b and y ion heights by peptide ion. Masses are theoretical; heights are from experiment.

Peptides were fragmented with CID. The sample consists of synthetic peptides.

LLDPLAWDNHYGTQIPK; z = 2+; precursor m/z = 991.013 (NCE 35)
342.202|1 [b3]
357.250|1 [y3]
439.255|1 [b4]
472.253|1 [y8^2]
485.308|2 [y4]
529.275|1 [y9^2]
552.339|2 [b5]
586.356|1 [y5]
588.296|1 [b10^2]
623.376|6 [b6]
643.377|6 [y6]
679.828|1 [y11^2]
698.338|2 [b12^2]
715.347|4 [y12^2]
771.889|1 [y13^2]
806.441|7 [y7]
809.456|6 [b7]
812.891|6 [b14^2]
820.415|100 [y14^2]
869.433|5 [b15^2]
877.928|14 [y15^2]
917.960|1 [b16^2]
924.483|6 [b8]
934.471|1 [y16^2]
943.500|4 [y8]
1038.526|1 [b9]
1057.542|10 [y9]
1172.569|11 [y10]
1175.584|3 [b10]
1338.648|3 [b11]
1358.649|15 [y11]
1395.669|1 [b12]
1429.686|5 [y12]
1496.717|1 [b13]
1542.770|1 [y13]
1624.775|2 [b14]
1639.823|1 [y14]
1737.859|12 [b15]
1754.850|1 [y15]
1834.912|1 [b16]

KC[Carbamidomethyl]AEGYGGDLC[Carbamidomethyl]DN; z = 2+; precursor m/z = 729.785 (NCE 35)
248.088|9 [y2]
289.133|4 [b2]
355.152|1 [b6^2]
360.170|8 [b3]
408.118|33 [y3]
412.174|1 [b8^2]
469.687|1 [b9^2]
489.213|24 [b4]
521.202|14 [y4]
526.229|3 [b10^2]
546.234|10 [b5]
606.245|11 [b11^2]
636.229|6 [y5]
663.758|92 [b12^2]
693.251|15 [y6]
709.297|100 [b6]
750.272|65 [y7]
766.319|20 [b7]
823.340|12 [b8]
913.336|13 [y8]
938.367|31 [b9]
970.357|43 [y9]
1051.451|78 [b10]
1099.400|13 [y10]
1170.437|6 [y11]
1211.482|40 [b11]
1326.509|7 [b12]
1330.467|1 [y12]

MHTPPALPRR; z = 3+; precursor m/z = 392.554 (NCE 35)
166.114|2 [y2^2]
175.119|5 [y1]
185.581|12 [b3^2]
214.640|5 [y3^2]
234.107|1 [b4^2]
269.107|58 [b2]
271.182|4 [y4^2]
282.634|1 [b5^2]
318.152|2 [b6^2]
331.220|1 [y2]
355.227|6 [y6^2]
370.154|12 [b3]
374.694|11 [b7^2]
403.753|64 [y7^2]
423.221|1 [b8^2]
428.273|8 [y3]
454.277|100 [y8^2]
467.207|3 [b4]
501.271|10 [b9^2]
541.357|1 [y4]
564.260|1 [b5]
612.394|1 [y5]
635.297|1 [b6]
709.447|1 [y6]
748.381|1 [b7]
806.500|1 [y7]
907.547|1 [y8]

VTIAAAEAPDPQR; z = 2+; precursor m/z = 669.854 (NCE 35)
201.123|1 [b2]
303.178|1 [y2]
314.207|1 [b3]
342.177|1 [y6^2]
385.245|3 [b4]
400.230|12 [y3]
406.698|1 [y7^2]
442.217|1 [y8^2]
456.282|5 [b5]
477.736|1 [y9^2]
513.254|1 [y10^2]
515.257|2 [y4]
527.319|11 [b6]
569.796|4 [y11^2]
612.310|100 [y5]
620.320|1 [y12^2]
656.361|14 [b7]
683.347|32 [y6]
727.398|31 [b8]
812.390|20 [y7]
824.451|2 [b9]
883.427|19 [y8]
939.478|5 [b10]
954.464|10 [y9]
1025.501|4 [y10]
1036.531|1 [b11]
1138.585|1 [y11]
1164.589|3 [b12]

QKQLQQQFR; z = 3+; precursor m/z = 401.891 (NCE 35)
129.084|17 [b2^2]
175.119|35 [y1]
257.161|8 [b2]
289.656|42 [y4^2]
313.685|22 [b5^2]
322.187|28 [y2]
353.685|32 [y5^2]
377.714|22 [b6^2]
385.219|100 [b3]
410.227|3 [y6^2]
441.743|2 [b7^2]
450.246|44 [y3]
474.257|20 [y7^2]
498.303|19 [b4]
515.277|12 [b8^2]
538.304|23 [y8^2]
578.305|66 [y4]
626.362|7 [b5]
706.363|9 [y5]
754.421|2 [b6]
947.506|1 [y7]

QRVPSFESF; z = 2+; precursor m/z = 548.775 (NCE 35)
166.086|16 [y1]
241.148|1 [b4^2]
253.118|46 [y2]
285.167|12 [b2]
358.198|2 [b6^2]
382.161|7 [y3]
384.235|43 [b3]
422.719|14 [b7^2]
466.235|100 [b8^2]
481.288|3 [b4]
529.229|5 [y4]
568.320|9 [b5]
616.261|1 [y5]
713.314|40 [y6]
715.389|24 [b6]
812.383|9 [y7]
844.431|62 [b7]
931.463|24 [b8]
968.484|1 [y8]

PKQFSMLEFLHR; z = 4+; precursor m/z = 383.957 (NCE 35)
142.425|1 [y3^3]
156.593|9 [y2^2]
175.119|12 [y1]
191.448|3 [y4^3]
213.135|7 [y3^2]
226.155|5 [b2]
234.462|1 [y5^3]
251.145|8 [b4^2]
272.157|20 [y6^3]
286.669|32 [y4^2]
294.661|12 [b5^2]
312.178|80 [y2]
315.837|7 [y7^3]
344.848|4 [y8^3]
351.190|23 [y5^2]
354.214|5 [b3]
360.181|7 [b6^2]
393.871|3 [y9^3]
407.732|100 [y6^2]
416.723|5 [b7^2]
425.262|31 [y3]
436.557|1 [y10^3]
453.569|5 [b11^3]
473.252|79 [y7^2]
479.255|29 [y11^3]
481.244|22 [b8^2]
501.282|4 [b4]
516.768|35 [y8^2]
554.778|22 [b9^2]
572.330|32 [y4]
588.314|4 [b5]
590.303|2 [y9^2]
611.320|1 [b10^2]
654.332|1 [y10^2]
701.373|17 [y5]
718.379|1 [y11^2]
719.354|2 [b6]
814.457|5 [y6]
832.439|1 [b7]
945.497|1 [y7]
961.481|2 [b8]
1032.530|1 [y8]
1108.550|1 [b9]

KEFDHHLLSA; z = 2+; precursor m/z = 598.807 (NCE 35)
177.087|1 [y2]
258.145|6 [b2]
290.171|3 [y3]
329.153|4 [b5^2]
339.190|4 [y6^2]
403.255|2 [y4]
405.213|1 [b3]
454.225|13 [b7^2]
470.238|8 [y8^2]
510.767|60 [b8^2]
520.240|11 [b4]
534.759|5 [y9^2]
540.314|15 [y5]
554.283|100 [b9^2]
657.299|4 [b5]
677.373|10 [y6]
792.400|1 [y7]
794.358|5 [b6]
907.442|7 [b7]
939.468|5 [y8]
1020.526|3 [b8]
1068.511|4 [y9]

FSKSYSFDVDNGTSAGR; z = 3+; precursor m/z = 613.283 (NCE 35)
175.119|2 [y1]
232.140|14 [y2]
235.108|6 [b2]
303.178|25 [y3]
331.664|6 [y7^2]
363.203|18 [b3]
389.178|10 [y8^2]
390.210|65 [y4]
424.203|7 [b7^2]
438.712|26 [y9^2]
450.235|5 [b4]
481.716|69 [b8^2]
491.257|45 [y5]
496.226|15 [y10^2]
531.251|50 [b9^2]
548.279|69 [y6]
569.760|29 [y11^2]
588.764|100 [b10^2]
613.276|1 [y12^2]
613.298|1 [b5]
645.786|33 [b11^2]
662.322|43 [y7]
674.296|27 [b12^2]
694.807|6 [y13^2]
700.330|14 [b6]
724.820|27 [b13^2]
738.323|15 [y14^2]
768.336|18 [b14^2]
777.349|69 [y8]
802.371|8 [y15^2]
803.855|17 [b15^2]
832.365|3 [b16^2]
845.887|8 [y16^2]
847.398|20 [b7]
876.417|17 [y9]
962.425|55 [b8]
991.444|5 [y10]
1061.494|16 [b9]
1138.512|2 [y11]
1176.521|9 [b10]
1225.544|1 [y12]
1290.564|1 [b11]
1448.633|1 [b13]

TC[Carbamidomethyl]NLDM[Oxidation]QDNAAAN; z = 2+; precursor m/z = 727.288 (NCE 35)
204.098|1 [y2]
262.086|5 [b2]
275.135|9 [y3]
346.172|8 [y4]
376.129|5 [b3]
460.215|8 [y5]
489.213|32 [b4]
575.242|33 [y6]
604.240|30 [b5]
703.301|31 [y7]
751.275|21 [b6]
850.336|31 [y8]
879.333|35 [b7]
965.363|43 [y9]
994.360|24 [b8]
1078.447|5 [y10]
1108.403|24 [b9]
1179.441|61 [b10]
1192.490|1 [y11]
1250.478|100 [b11]
1321.515|41 [b12]

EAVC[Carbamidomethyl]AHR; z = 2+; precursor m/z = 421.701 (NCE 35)
175.119|71 [y1]
201.087|48 [b2]
272.126|35 [y4^2]
300.155|23 [b3]
312.178|40 [y2]
321.661|76 [y5^2]
334.645|11 [b6^2]
357.179|48 [y6^2]
383.215|72 [y3]
460.186|12 [b4]
531.223|13 [b5]
543.246|100 [y4]
642.314|49 [y5]
668.282|37 [b6]
713.351|20 [y6]

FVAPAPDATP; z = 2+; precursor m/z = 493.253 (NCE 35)
217.118|10 [y2]
247.144|9 [b2]
318.181|8 [b3]
403.182|9 [y4]
415.234|42 [b4]
486.271|72 [b5]
500.235|17 [y5]
571.272|5 [y6]
583.324|22 [b6]
668.325|18 [y7]
698.351|1 [b7]
739.362|7 [y8]
769.388|19 [b8]
838.430|1 [y9]
870.436|100 [b9]